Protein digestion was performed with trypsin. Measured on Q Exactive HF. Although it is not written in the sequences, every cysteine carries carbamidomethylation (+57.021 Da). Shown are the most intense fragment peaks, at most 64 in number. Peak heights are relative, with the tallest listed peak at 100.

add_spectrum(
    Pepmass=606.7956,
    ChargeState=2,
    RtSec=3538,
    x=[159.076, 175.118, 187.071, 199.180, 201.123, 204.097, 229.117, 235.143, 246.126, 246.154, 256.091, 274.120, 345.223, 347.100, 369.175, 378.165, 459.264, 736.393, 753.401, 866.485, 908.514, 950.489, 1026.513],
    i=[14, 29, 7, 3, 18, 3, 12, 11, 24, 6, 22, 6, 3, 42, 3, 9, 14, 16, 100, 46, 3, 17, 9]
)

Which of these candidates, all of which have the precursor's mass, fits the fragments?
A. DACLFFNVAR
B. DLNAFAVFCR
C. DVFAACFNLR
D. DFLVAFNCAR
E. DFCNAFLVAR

A
Match counts for b and y ions: 9 for A, 2 for B, 1 for C, 3 for D and 4 for E.

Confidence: 0.99
Assignments: y6 at 753.401; y7 at 866.485; b3 at 347.100; y1 at 175.118; int CL-CO at 246.126; y4 at 459.264; a2 at 159.076; y8 at 1026.513; b2 at 187.071; y2 at 246.154; int CL at 274.120; y3 at 345.223